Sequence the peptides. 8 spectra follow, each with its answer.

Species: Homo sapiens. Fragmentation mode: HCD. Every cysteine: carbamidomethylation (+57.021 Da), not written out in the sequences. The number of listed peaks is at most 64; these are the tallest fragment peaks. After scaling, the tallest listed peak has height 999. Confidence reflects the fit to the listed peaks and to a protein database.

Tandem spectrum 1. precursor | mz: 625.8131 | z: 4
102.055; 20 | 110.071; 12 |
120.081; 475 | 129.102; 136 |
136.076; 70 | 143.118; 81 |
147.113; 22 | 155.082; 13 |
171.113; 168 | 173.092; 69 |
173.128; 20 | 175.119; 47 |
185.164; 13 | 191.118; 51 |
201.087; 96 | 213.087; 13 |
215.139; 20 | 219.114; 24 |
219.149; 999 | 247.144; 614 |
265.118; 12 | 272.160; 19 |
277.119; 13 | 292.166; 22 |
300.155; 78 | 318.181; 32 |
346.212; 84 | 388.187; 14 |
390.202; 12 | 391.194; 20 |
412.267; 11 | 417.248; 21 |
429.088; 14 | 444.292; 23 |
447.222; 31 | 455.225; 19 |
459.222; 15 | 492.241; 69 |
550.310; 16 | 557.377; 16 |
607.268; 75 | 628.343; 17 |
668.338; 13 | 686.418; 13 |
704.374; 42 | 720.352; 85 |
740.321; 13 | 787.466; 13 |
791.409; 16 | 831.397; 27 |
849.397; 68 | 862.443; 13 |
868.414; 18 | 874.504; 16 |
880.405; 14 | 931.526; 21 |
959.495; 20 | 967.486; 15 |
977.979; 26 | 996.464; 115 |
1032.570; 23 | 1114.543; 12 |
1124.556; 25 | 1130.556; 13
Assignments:
| m/z | ion |
|---|---|
| 175.119 | y1 |
| 391.194 | y3 |
| 492.241 | y4 |
| 607.268 | y5 |
| 720.352 | y6 |
| 849.397 | y7 |
| 996.464 | y8 |
| 1124.556 | y9 |
| 977.979 | y16(2+) |
| 247.144 | b2 |
| 346.212 | b3 |
| 417.248 | b4 |
| 1114.543 | b10 |
| 219.149 | a2 |
| 143.118 | int VA-28 |
| 171.113 | int VA |
| 173.092 | int AE-28 |
| 201.087 | int AE |
| 213.087 | int PD |
| 277.119 | int FE |
| 292.166 | int YK |
| 300.155 | int VAE |
| 318.181 | int FVA |
| 390.202 | int FEL |
| 447.222 | int FVAE |
| 455.225 | int PDNK |
| 668.338 | int PDNKNV |
| 102.055 | imm(E) |
| 120.081 | imm(F) |
| 136.076 | imm(Y) |
Call: VFVAEPDNKNVYKFELDTSER, very high, 99%
Molecular formula: C112H170N28O37; Precursor error: -1.9 ppm; Bond coverage: 13 of 20

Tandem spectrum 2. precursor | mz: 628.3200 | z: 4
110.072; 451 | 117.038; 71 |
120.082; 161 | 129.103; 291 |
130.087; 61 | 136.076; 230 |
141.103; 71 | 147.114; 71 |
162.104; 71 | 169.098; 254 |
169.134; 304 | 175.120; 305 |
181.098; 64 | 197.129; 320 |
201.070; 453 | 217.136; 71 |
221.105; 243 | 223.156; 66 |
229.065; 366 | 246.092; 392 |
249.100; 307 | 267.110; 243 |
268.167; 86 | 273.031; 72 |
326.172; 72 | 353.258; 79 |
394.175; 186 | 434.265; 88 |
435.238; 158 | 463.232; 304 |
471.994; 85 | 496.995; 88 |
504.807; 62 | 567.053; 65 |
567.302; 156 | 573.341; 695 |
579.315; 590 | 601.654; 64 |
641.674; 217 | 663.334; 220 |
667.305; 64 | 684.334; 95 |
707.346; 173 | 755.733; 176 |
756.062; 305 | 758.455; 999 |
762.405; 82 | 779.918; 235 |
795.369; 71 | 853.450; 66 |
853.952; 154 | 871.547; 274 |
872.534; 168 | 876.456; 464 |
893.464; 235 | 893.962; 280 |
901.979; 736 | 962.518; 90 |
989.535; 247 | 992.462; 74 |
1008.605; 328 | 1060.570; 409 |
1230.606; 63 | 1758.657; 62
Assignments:
| m/z | ion |
|---|---|
| 175.120 | y1 |
| 573.341 | y5 |
| 758.455 | y7 |
| 871.547 | y8 |
| 1008.605 | y9 |
| 504.807 | y9(2+) |
| 779.918 | y15(2+) |
| 853.450 | y16(2+) |
| 901.979 | y17(2+) |
| 601.654 | y17(3+) |
| 755.733 | y21(3+) |
| 567.053 | y21(4+) |
| 246.092 | b2 |
| 893.464 | y17-17(2+) |
| 229.065 | b2-17 |
| 169.134 | int PV-28 |
| 197.129 | int PV |
| 249.100 | int EH-18 |
| 267.110 | int EH |
| 326.172 | int PVE |
| 463.232 | int PVEH |
| 110.072 | imm(H) |
| 120.082 | imm(F) |
| 567.302 | y21(4+)+i |
| 756.062 | y21(3+)+i |
| 893.962 | y17-17(2+)+i |
Call: MNPVEHPFGGGNHQHIGKPSTIR, high, 90%
Molecular formula: C109H168N36O31S; Precursor error: +4.5 ppm; Bond coverage: 9 of 22

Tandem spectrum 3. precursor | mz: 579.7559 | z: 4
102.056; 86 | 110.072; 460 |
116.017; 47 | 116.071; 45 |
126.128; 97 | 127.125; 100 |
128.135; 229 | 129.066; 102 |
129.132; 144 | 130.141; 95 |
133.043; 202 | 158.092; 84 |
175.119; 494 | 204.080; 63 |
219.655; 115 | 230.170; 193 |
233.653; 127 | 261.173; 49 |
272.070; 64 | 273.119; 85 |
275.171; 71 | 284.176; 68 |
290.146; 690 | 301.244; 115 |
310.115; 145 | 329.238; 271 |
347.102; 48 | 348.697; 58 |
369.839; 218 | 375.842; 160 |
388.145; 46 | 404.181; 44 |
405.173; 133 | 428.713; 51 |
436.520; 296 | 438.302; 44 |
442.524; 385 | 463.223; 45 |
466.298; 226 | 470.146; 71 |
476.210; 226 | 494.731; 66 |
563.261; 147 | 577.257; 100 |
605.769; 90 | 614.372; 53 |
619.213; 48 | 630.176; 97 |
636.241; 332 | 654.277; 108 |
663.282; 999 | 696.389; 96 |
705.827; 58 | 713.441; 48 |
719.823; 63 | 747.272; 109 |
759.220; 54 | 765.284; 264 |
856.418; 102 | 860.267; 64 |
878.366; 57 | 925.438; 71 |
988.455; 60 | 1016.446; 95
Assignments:
| m/z | ion |
|---|---|
| 175.119 | y1 |
| 290.146 | y2 |
| 405.173 | y3 |
| 476.210 | y4 |
| 636.241 | y5 |
| 765.284 | y6 |
| 878.366 | y7 |
| 856.418 | b7 |
| 428.713 | b7(2+) |
| 1016.446 | b8 |
| 577.257 | b9(2+) |
| 605.769 | b10(2+) |
| 404.181 | b10(3+) |
| 663.282 | b11(2+) |
| 442.524 | b11(3+) |
| 719.823 | b12(2+) |
| 158.092 | y1-17 |
| 273.119 | y2-17 |
| 388.145 | y3-17 |
| 619.213 | y5-17 |
| 310.115 | y5-17(2+) |
| 747.272 | y6-18 |
| 654.277 | b11-18(2+) |
| 347.102 | int CAD |
| 470.146 | int CHGD |
| 102.056 | imm(E) |
| 110.072 | imm(H) |
| 133.043 | imm(C(cam)) |
Call: TKVHTECCHGDLLECADDR, high, 90%
Molecular formula: C91H146N30O35S3; Precursor error: +9.3 ppm; Bond coverage: 12 of 18

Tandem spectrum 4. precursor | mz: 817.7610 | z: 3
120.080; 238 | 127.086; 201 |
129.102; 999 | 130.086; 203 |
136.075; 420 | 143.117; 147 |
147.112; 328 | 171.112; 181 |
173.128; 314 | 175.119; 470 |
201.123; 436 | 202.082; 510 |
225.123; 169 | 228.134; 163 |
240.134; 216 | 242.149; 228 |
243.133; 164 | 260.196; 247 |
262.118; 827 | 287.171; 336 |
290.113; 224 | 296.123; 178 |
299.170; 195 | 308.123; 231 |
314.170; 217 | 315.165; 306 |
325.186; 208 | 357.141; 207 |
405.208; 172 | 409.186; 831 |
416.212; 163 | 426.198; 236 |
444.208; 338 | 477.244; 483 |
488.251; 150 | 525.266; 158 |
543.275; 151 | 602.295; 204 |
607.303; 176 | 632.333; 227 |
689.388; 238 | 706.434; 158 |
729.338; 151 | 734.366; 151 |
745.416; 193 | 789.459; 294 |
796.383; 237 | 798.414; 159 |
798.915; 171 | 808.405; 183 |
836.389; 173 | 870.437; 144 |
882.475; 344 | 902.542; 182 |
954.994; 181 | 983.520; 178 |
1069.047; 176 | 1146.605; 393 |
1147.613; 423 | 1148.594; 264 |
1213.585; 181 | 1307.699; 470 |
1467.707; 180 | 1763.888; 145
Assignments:
| m/z | ion |
|---|---|
| 147.112 | y1 |
| 405.208 | y4 |
| 632.333 | y6 |
| 745.416 | y7 |
| 882.475 | y8 |
| 983.520 | y9 |
| 1307.699 | y12 |
| 734.366 | y13(2+) |
| 798.414 | y14(2+) |
| 954.994 | y17(2+) |
| 1069.047 | y19(2+) |
| 202.082 | b3 |
| 315.165 | b4 |
| 444.208 | b5 |
| 543.275 | b6 |
| 129.102 | y1-18 |
| 130.086 | y1-17 |
| 426.198 | b5-18 |
| 525.266 | b6-18 |
| 287.171 | a4 |
| 416.212 | a5 |
| 228.134 | int GGL |
| 314.170 | int LAE |
| 325.186 | int PNL |
| 798.915 | y14(2+)+i |
Call: SGGLEVLAEKCPNLTHLNLSGNK, very high, 99%
Molecular formula: C104H175N31O35S; Precursor error: +1.0 ppm; Bond coverage: 13 of 22

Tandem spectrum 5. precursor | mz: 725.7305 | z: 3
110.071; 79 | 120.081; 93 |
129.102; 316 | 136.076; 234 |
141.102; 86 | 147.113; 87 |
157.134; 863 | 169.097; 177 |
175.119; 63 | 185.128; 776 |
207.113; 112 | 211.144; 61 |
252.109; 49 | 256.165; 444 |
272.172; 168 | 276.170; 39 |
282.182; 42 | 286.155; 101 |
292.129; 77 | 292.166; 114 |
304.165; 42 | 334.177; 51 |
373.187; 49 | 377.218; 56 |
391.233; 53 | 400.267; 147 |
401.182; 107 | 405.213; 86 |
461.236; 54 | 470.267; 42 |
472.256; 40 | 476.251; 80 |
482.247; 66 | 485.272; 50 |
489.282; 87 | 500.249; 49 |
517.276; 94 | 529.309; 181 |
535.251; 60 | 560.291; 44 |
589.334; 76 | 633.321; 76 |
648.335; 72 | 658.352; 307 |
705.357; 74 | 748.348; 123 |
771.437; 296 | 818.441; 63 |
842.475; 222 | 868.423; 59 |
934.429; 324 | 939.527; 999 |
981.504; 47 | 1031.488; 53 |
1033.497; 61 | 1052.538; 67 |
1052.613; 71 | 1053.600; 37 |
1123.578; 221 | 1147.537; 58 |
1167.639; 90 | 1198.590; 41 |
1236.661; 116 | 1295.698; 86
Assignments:
| m/z | ion |
|---|---|
| 175.119 | y1 |
| 272.172 | y2 |
| 400.267 | y3 |
| 529.309 | y4 |
| 658.352 | y5 |
| 771.437 | y6 |
| 842.475 | y7 |
| 939.527 | y8 |
| 470.267 | y8(2+) |
| 1052.613 | y9 |
| 1167.639 | y10 |
| 1295.698 | y11 |
| 185.128 | b2 |
| 256.165 | b3 |
| 476.251 | b5 |
| 589.334 | b6 |
| 1123.578 | b10 |
| 1236.661 | b11 |
| 377.218 | y6-18(2+) |
| 157.134 | a2 |
| 141.102 | int PA-28 |
| 169.097 | int PA |
| 211.144 | int LP |
| 282.182 | int LPA |
| 292.129 | int AYG |
| 292.166 | int YK |
| 334.177 | int YGI |
| 405.213 | int LAYG |
| 485.272 | int KQDL |
| 535.251 | int YKQD |
| 136.076 | imm(Y) |
Call: ALAYGIYKQDLPALEEKPR, very high, 99%
Molecular formula: C100H159N25O29; Precursor error: -1.8 ppm; Bond coverage: 15 of 18

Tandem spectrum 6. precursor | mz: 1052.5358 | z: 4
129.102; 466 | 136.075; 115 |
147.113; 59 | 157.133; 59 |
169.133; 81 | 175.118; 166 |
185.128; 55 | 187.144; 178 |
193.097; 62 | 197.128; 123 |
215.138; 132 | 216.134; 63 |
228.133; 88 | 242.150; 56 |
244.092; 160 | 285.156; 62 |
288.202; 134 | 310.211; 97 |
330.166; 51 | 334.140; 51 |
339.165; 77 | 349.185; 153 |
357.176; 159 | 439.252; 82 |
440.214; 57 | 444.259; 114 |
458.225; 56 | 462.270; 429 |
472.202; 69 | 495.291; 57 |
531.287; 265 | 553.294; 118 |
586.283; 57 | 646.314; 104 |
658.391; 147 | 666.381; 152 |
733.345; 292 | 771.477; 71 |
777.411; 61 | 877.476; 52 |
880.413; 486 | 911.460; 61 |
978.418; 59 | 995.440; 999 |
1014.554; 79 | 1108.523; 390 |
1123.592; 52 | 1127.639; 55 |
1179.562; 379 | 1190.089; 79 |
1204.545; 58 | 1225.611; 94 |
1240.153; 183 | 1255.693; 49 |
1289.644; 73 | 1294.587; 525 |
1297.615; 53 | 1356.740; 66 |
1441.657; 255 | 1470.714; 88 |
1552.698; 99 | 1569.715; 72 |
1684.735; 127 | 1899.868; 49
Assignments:
| m/z | ion |
|---|---|
| 175.118 | y1 |
| 288.202 | y2 |
| 531.287 | y4 |
| 646.314 | y5 |
| 733.345 | y6 |
| 880.413 | y7 |
| 995.440 | y8 |
| 1108.523 | y9 |
| 1179.562 | y10 |
| 1294.587 | y11 |
| 1441.657 | y12 |
| 1569.715 | y13 |
| 1684.735 | y14 |
| 978.418 | y8-17 |
| 1552.698 | y13-17 |
| 157.133 | int AI-28 |
| 169.133 | int PV-28 |
| 185.128 | int AI |
| 187.144 | int TL-28 |
| 197.128 | int PV |
| 215.138 | int TL |
| 228.133 | int NL |
| 242.150 | int LGA |
| 244.092 | int EN |
| 285.156 | int NLG |
| 310.211 | int IPV |
| 330.166 | int TLD |
| 334.140 | int FDA |
| 339.165 | int IEN-18 |
| 349.185 | int GYK |
| 357.176 | int IEN |
| 439.252 | int PVIE |
| 458.225 | int TLDQ |
| 462.270 | int GYKI |
| 472.202 | int DNEI |
| 553.294 | int PVIEN |
| 666.381 | int PVIENL |
| 136.075 | imm(Y) |
Call: RDRELDLRGYKIPVIENLGATLDQFDAIDFSDNEIR, high, 90%
Molecular formula: C184H292N52O61; Precursor error: -4.9 ppm; Bond coverage: 13 of 35

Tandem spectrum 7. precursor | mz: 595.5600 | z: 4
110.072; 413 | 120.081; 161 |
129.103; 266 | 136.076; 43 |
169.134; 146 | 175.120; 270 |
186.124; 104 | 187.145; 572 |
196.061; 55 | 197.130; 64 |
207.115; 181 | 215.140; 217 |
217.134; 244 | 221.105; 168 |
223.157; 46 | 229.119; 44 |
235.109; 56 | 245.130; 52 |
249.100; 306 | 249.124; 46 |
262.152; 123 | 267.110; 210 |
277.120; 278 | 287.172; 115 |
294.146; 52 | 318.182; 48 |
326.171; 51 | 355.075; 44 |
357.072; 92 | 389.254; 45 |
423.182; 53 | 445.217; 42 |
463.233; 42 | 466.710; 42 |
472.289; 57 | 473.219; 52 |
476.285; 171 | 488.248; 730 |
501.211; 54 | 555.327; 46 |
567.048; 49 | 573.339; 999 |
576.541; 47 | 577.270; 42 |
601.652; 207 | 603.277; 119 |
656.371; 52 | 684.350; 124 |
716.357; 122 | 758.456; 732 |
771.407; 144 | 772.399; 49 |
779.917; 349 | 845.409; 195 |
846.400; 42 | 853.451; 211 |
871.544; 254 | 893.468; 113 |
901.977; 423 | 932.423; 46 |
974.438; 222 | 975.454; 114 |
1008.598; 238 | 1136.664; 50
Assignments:
| m/z | ion |
|---|---|
| 175.120 | y1 |
| 389.254 | y3 |
| 476.285 | y4 |
| 573.339 | y5 |
| 287.172 | y5(2+) |
| 758.456 | y7 |
| 871.544 | y8 |
| 1008.598 | y9 |
| 1136.664 | y10 |
| 779.917 | y15(2+) |
| 853.451 | y16(2+) |
| 901.977 | y17(2+) |
| 601.652 | y17(3+) |
| 567.048 | y21(4+) |
| 577.270 | b5 |
| 186.124 | y3-18(2+) |
| 555.327 | y5-18 |
| 771.407 | y15-17(2+) |
| 893.468 | y17-17(2+) |
| 294.146 | b3-17 |
| 169.134 | int PV-28 |
| 187.145 | int TI-28 |
| 197.130 | int PV |
| 215.140 | int TI |
| 217.134 | int PF-28 |
| 229.119 | int VE |
| 245.130 | int PF |
| 249.100 | int EH-18 |
| 267.110 | int EH |
| 326.171 | int PVE |
| 463.233 | int PVEH |
| 110.072 | imm(H) |
| 120.081 | imm(F) |
Call: NPVEHPFGGGNHQHIGKPSTIR, very high, 99%
Molecular formula: C104H159N35O30; Precursor error: +4.9 ppm; Bond coverage: 12 of 21

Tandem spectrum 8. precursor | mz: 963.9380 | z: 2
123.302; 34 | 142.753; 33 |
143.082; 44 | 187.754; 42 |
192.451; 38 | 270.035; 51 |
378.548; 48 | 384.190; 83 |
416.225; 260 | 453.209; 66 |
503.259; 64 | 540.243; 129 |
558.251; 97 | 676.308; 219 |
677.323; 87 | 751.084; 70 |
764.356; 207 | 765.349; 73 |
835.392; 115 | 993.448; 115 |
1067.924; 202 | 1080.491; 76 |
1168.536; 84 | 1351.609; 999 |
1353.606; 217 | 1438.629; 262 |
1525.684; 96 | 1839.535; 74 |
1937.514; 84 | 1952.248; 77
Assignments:
| m/z | ion |
|---|---|
| 416.225 | y4 |
| 503.259 | y5 |
| 677.323 | y7 |
| 764.356 | y8 |
| 835.392 | y9 |
| 993.448 | y11 |
| 1080.491 | y12 |
| 1351.609 | y15 |
| 676.308 | y15(2+) |
| 1438.629 | y16 |
| 1525.684 | y17 |
| 143.082 | b2 |
| 384.190 | b5-18 |
| 558.251 | b7-18 |
Call: AAATSSSPSSSSAASSSSPGSR, very high, 99%
Molecular formula: C73H123N25O36; Precursor error: +2.7 ppm; Bond coverage: 11 of 21